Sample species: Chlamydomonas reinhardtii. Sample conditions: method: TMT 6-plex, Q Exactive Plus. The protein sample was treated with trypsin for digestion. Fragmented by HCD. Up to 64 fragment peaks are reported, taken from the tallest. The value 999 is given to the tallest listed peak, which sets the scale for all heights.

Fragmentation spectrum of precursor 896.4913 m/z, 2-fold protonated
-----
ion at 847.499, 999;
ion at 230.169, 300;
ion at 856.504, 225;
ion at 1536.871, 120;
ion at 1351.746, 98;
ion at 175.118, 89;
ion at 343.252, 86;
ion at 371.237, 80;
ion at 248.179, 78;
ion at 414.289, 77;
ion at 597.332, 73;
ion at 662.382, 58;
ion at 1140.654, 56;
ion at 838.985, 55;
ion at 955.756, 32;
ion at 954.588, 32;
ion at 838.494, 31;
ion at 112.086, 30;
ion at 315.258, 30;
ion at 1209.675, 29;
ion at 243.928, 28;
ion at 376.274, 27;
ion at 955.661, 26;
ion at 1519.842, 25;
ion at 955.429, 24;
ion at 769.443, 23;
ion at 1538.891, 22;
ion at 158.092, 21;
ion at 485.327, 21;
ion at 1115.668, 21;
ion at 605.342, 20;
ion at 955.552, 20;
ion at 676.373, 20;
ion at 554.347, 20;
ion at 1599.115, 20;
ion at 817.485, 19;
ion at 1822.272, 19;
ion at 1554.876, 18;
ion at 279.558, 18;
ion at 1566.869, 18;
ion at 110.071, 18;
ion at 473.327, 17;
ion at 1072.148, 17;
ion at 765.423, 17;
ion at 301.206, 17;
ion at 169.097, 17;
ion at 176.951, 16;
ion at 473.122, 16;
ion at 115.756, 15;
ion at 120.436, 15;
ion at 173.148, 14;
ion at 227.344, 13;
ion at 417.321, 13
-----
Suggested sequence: (tmt)-LAAS(ph)GEK(tmt)PEPVR [high]
Modified residues: a TMT 6/10/11-plex tag on the N-terminus, phosphorylation on S4 and a TMT 6/10/11-plex tag on K7; Chemical formula: C70[13C]8H133N18[15N]2O25P; Monoisotopic mass: 1790.9697 Da; Cleavages seen: 8 of 11; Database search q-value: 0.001; From protein: Uncharacterized protein (CHLRE_08g360900v5, A8J493); Position in protein: 66-77
Annotation: immonium R-NH3 at 112.086 | y1-NH3 at 158.092 | y1 at 175.118 | whole tag at 230.169 | a1 at 315.258 | b1 at 343.252 | y3 at 371.237 | b2 at 414.289 | b3 at 485.327 | b4-H3PO4 at 554.347 | y5 at 597.332 | y9-H3PO4²⁺ at 605.342 | b9-H3PO4²⁺ at 662.382 | y11-H3PO4²⁺ at 676.373 | precursor-H3PO4²⁺ at 847.499 | y6 at 954.588 | y8 at 1140.654 | y9-H3PO4 at 1209.675 | y11-H3PO4 at 1351.746